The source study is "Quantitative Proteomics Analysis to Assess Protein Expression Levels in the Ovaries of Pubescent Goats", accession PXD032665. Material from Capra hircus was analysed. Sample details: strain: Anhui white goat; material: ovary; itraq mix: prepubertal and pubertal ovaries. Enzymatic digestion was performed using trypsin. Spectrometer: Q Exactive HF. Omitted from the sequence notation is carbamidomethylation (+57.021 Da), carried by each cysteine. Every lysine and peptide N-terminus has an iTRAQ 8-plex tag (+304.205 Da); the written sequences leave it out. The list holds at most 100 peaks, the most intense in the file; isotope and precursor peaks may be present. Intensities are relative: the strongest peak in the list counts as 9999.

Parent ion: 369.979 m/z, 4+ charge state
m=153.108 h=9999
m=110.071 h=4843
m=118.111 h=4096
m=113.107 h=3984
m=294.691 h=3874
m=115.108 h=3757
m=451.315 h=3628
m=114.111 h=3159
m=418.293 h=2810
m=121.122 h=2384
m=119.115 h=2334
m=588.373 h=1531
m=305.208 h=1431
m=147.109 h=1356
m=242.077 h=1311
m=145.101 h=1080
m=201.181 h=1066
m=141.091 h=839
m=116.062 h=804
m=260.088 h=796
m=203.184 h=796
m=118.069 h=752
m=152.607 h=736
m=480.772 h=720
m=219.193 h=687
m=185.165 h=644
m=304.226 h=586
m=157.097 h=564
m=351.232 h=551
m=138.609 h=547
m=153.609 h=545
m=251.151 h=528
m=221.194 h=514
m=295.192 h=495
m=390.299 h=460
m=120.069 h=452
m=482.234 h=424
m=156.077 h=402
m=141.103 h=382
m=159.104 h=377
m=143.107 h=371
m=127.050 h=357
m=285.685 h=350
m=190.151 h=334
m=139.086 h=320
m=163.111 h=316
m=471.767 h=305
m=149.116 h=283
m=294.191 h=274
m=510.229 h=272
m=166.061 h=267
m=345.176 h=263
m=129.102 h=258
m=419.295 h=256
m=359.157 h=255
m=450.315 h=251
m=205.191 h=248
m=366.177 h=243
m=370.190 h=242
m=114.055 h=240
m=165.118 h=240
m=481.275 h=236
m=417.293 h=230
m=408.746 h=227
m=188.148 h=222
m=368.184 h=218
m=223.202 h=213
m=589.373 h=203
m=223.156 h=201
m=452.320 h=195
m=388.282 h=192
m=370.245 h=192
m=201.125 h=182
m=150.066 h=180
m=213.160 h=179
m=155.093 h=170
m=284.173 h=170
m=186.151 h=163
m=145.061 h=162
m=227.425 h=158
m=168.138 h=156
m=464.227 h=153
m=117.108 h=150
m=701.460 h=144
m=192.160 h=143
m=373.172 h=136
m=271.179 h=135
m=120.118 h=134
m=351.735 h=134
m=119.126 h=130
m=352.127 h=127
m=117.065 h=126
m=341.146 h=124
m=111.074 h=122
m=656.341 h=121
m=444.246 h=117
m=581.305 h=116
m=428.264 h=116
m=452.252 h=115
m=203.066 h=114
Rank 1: LVGSDLHK [very high]
Theoretical neutral mass: 1475.8921 Da
Matched intensity: 57%
Bond coverage: 6 of 7
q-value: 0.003
Measured neutral mass: 1475.887 Da
Residues the ladder does not order: G3-S4
Fragment ions: y1 at 451.315 | y2 at 588.373 | y2++ at 294.691 | y3 at 701.460 | y3++ at 351.232 | y4++ at 408.746 | y6++ at 480.772 | b1 at 418.293 | y6-H2O++ at 471.767 | a1 at 390.299 | internal-GSD-H2O at 242.077 | internal-GSD at 260.088 | internal-VGSD at 359.157 | internal-DLH at 366.177 | internal-GSDL at 373.172 | H immonium at 110.071 | intact tag at 305.208 | reporter at 113.107 | reporter at 114.111 | reporter at 115.108 | reporter at 117.108 | reporter at 118.111 | reporter at 119.115 | reporter at 120.118 | reporter at 121.122 | H immonium isotope at 111.074 | y2++ isotope at 295.192 | y3++ isotope at 351.735 | b1 isotope at 419.295 | y1 isotope at 452.320 | y6++ isotope at 481.275 | y2 isotope at 589.373